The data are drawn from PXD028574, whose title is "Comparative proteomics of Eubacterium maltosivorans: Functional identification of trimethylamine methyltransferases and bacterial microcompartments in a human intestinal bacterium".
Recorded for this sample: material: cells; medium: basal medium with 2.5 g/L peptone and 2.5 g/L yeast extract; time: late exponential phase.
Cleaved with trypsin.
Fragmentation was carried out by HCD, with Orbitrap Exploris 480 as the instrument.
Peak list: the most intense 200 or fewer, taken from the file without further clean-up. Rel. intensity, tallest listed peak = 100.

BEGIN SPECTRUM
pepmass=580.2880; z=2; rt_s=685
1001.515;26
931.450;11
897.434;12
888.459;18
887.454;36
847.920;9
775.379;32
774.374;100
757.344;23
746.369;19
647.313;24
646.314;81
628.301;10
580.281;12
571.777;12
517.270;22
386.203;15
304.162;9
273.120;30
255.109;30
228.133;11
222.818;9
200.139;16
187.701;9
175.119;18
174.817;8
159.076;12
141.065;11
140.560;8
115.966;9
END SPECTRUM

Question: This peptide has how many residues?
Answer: 10 amino acid residues.

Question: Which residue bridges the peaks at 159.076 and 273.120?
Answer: Peak-to-peak difference 114.044; matches asparagine (N), residue mass 114.043.

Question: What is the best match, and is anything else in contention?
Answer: GTNLQENLDR - firm

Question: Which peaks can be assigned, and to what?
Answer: y_6 774.374; y_5 646.314; y_7 887.454; y_6 M+1 775.379; b_3 273.120; b_3-H2O 255.109; y_8 1001.515; y_5 M+1 647.313; b_7 757.344; y_4 517.270; y_1 175.119; y_7 M+1 888.459; int NL-CO 200.139; b_4 386.203; b_2 159.076; precursor-NH3 2+ 571.777; int NL 228.133; b_2-H2O 141.065; y_5-H2O 628.301

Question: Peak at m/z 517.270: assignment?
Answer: The peak at m/z 517.270 belongs to y_4, i.e. the last 4 residues (NLDR), charge 1+.